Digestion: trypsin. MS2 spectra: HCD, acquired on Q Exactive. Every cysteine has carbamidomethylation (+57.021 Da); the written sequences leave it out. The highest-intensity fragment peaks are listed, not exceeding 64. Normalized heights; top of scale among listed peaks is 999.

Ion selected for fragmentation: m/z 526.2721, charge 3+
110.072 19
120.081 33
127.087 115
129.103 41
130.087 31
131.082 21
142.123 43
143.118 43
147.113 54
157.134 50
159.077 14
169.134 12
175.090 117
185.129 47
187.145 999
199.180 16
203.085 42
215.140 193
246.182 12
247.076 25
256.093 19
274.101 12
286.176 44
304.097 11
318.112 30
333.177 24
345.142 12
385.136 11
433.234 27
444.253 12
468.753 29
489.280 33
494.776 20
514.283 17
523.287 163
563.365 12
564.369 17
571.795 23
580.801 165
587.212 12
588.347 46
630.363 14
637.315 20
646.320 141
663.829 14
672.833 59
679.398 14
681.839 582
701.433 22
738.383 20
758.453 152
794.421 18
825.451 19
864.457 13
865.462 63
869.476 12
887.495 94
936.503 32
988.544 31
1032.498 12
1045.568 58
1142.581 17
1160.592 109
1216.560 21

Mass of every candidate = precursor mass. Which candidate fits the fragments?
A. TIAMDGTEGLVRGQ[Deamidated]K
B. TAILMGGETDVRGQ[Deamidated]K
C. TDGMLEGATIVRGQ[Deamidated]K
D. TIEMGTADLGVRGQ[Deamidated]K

(A)
The number of matched b and y ions is 19 for A, 7 for B, 7 for C and 10 for D.

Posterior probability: 98%
Assignments: 129.103: y1-H2O; 130.087: y1-NH3; 131.082: internal GT-CO; 147.113: y1; 157.134: internal IA-CO; 159.077: internal GT; 175.090: internal AM-CO; 185.129: internal IA; 187.145: a2; 203.085: internal AM; 215.140: b2; 247.076: internal MD; 286.176: b3; 304.097: internal MDG; 318.112: internal AMD; 333.177: y3; 345.142: internal GTEG; 444.253: y8^2+; 489.280: y4; 494.776: y9^2+; 514.283: y10-H2O^2+; 523.287: y10^2+; 571.795: y11-H2O^2+; 580.801: y11^2+; 588.347: y5; 637.315: y12-H2O^2+; 646.320: y12^2+; 672.833: y13-H2O^2+; 681.839: y13^2+; 701.433: y6; 738.383: y14^2+; 758.453: y7; 887.495: y8; 988.544: y9; 1045.568: y10; 1142.581: y11-H2O; 1160.592: y11